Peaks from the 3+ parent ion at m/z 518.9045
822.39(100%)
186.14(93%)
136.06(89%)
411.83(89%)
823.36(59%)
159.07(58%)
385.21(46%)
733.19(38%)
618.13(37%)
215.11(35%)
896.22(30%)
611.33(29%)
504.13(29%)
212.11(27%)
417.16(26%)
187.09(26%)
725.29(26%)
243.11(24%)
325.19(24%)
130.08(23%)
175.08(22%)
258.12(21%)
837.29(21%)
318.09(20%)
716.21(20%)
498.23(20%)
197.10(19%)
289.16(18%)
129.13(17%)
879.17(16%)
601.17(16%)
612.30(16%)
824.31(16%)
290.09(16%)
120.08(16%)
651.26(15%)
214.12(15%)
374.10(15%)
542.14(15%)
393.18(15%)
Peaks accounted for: 175.08 -> y1, 289.16 -> y2, 417.16 -> y3, 504.13 -> y4, 618.13 -> y5, 733.19 -> y6, 896.22 -> y7, 498.23 -> y8²⁺, 243.11 -> b2, 374.10 -> b3, 822.39 -> b6, 411.83 -> b6²⁺, 601.17 -> y5-NH3, 542.14 -> b4-H2O, 215.11 -> a2, 136.06 -> Imm-Y, 159.07 -> Imm-W, 823.36 -> b6 M+1
Suggested sequence: ELMWVYDNSQNR
Certainty: high
Elemental formula: C67H99N19O22S | Theoretical neutral mass: 1553.6933 Da | Explained intensity: 57% | From protein: DNA topoisomerase 2 (Top2, P15348) | Position in protein: 39-50 | Measured neutral mass: 1553.692 Da | Residues whose order the peaks leave open: E1-L2

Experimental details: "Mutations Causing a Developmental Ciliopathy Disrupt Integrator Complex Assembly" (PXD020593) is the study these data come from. Organisms in this study: Drosophila melanogaster and Homo sapiens. Experimental condition: strain: S2. Proteins were subjected to digestion with trypsin. The measurements were made on Orbitrap Fusion. Fragments were measured at unit resolution, so match them within 0.5 m/z.